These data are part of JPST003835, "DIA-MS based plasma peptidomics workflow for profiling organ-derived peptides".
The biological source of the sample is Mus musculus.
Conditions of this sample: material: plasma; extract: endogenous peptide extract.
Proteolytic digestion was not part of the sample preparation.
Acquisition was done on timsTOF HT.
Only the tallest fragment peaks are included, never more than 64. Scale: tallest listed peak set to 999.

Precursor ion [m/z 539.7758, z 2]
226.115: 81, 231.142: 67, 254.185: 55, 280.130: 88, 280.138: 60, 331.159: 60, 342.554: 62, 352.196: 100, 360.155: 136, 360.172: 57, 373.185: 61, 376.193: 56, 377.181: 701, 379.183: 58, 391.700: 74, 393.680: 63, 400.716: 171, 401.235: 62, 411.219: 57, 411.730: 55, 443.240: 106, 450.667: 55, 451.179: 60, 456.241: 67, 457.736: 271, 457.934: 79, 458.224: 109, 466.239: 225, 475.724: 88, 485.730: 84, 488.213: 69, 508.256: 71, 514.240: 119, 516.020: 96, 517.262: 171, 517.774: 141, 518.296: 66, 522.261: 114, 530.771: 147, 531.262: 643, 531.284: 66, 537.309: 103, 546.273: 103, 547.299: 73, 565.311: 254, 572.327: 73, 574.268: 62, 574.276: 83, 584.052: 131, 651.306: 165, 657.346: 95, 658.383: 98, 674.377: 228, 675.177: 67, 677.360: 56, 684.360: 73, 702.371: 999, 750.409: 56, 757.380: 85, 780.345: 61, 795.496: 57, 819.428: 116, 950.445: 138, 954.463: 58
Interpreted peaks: 280.130 [y2]; 360.155 [y3-17]; 377.181 [y3]; 391.700 [b7-17^2]; 411.219 [b4-17]; 475.724 [y8^2]; 514.240 [y4]; 530.771 [precursor-18^2]; 531.262 [precursor-17^2]; 547.299 [b5-18]; 565.311 [b5]; 651.306 [y5]; 674.377 [a6]; 684.360 [b6-18]; 702.371 [b6]; 780.345 [y6]; 950.445 [y8]
Peptide call: KGIEHHPNF 99%
Elemental formula: C49H71N15O13
Precursor mass error: +1.4 ppm
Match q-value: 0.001
Protein's organism: Mus musculus
Order not shown by the fragments: G2-I3, N8-F9